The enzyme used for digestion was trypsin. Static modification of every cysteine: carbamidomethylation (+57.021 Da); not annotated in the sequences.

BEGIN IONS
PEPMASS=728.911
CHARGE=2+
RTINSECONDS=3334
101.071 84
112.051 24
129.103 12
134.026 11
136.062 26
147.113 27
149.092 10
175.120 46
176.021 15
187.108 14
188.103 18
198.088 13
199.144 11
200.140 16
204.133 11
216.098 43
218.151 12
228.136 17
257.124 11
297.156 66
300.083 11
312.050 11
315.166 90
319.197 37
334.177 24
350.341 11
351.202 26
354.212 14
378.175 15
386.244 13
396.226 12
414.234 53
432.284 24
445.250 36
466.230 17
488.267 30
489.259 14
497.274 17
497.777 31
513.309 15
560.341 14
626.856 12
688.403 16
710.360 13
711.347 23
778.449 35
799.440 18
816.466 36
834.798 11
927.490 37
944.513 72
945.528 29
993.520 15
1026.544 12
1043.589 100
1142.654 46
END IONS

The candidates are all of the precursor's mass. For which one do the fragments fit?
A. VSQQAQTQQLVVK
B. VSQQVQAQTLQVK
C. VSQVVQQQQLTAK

The answer is C.

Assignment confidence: 0.99
Labelled peaks:
y9+: 1043.589
b3+: 315.166
Imm-Q: 101.071
y8+: 944.513
b3-H2O+: 297.156
b4+: 414.234
y10+: 1142.654
int(SQ): 216.098
y3+: 319.197
y8-NH3+: 927.490
y7+: 816.466
y1+: 147.113
y4+: 432.284
int(SQ-CO): 188.103
y7-NH3+: 799.440
int(QV): 228.136
y6+: 688.403
y2-H2O+: 200.140
b5+: 513.309
b2+: 187.108
y5+: 560.341
a4+: 386.244
int(SQ-H2O): 198.088
y11-H2O++: 626.856
y9-NH3+: 1026.544
b4-H2O+: 396.226
y1-H2O+: 129.103
y2+: 218.151
int(VV): 199.144
int(QQ): 257.124